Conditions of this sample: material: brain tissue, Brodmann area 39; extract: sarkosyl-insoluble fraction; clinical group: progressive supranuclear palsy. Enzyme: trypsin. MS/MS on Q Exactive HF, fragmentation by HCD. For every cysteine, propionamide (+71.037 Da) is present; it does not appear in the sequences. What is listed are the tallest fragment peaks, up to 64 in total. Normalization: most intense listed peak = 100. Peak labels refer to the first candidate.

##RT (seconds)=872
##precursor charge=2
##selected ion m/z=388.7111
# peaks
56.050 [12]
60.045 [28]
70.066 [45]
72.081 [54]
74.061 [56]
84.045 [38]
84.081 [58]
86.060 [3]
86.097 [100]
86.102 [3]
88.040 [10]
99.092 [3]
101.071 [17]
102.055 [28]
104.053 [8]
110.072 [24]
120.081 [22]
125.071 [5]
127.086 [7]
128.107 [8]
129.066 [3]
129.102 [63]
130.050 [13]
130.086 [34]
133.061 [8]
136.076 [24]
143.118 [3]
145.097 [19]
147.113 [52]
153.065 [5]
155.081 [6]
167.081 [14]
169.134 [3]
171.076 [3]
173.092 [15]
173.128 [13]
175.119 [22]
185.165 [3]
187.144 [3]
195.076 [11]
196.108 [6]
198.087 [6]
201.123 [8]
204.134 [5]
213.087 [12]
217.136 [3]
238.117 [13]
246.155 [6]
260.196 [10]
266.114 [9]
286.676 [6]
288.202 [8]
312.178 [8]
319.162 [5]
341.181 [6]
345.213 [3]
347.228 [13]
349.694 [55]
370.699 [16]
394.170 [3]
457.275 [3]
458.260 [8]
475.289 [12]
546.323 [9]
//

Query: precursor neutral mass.
775.408 Da, where the mass equals 2 times (m/z − 1.00728).

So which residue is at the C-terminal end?
K (lysine).

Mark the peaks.
mz,ion
147.113,y(1)
260.196,y(2)
347.228,y(3)
475.289,y(4)
546.323,y(5)
130.050,b(1)
129.102,y(1)-18
130.086,y(1)-17
457.275,y(4)-18
458.260,y(4)-17
213.087,b(2)-18
102.055,a(1)
60.045,immonium S
74.061,immonium T
84.045,immonium Q-17
84.081,immonium K-17
86.097,immonium L/I
101.071,immonium Q

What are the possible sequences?
(ac)-STAQSLK (prob. 0.99)

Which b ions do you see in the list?
b1.

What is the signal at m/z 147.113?
The annotation at m/z 147.113 is y(1), which stands for the last residue (K), charge 1+.

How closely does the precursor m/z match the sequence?
Expected m/z 388.7111; deviation +0.1 ppm.

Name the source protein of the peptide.
Acylphosphatase-2 (ACYP2, P14621), residues 2 to 8.